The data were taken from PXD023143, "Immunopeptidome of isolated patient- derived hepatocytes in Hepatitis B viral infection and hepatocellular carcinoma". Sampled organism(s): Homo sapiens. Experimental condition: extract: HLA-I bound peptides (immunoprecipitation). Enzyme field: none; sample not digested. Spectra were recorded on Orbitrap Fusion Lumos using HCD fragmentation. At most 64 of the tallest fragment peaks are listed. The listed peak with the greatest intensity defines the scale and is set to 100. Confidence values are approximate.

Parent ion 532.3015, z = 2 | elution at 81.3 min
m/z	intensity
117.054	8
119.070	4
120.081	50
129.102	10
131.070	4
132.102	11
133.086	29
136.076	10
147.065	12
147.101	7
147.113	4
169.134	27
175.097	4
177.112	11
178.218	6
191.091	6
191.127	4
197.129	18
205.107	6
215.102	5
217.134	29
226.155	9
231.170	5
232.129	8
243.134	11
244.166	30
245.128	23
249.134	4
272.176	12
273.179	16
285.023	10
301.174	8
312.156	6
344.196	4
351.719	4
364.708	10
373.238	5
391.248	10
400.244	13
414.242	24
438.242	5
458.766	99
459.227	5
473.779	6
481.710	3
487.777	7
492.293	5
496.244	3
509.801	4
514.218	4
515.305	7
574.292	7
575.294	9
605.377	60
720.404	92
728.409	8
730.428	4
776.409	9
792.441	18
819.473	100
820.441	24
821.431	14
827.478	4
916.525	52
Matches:
  FPVDLRFVA	firm
Mods: none
Elemental formula: C52H78N12O12
Monoisotopic mass: 1062.5862 Da
Error: +2.1 ppm
Share of listed intensity explained: 59%
Bonds covered: 8 of 8
Source protein: Asialoglycoprotein receptor 2 (ASGR2, P07307)
Taxon: Homo sapiens
Measured neutral mass: 1062.588 Da
Order taken from the database: none
What each peak is:
819.473: y7
458.766: y8++
720.404: y6
605.377: y5
916.525: y8
120.081: imm F
217.134: a2
169.134: internal-PV-CO
245.128: b2
197.129: internal-PV
364.708: b6++
728.409: b6
487.777: b8++
312.156: internal-PVD
438.242: b7++
215.102: internal-VD
459.227: b4
492.293: y4
344.196: b3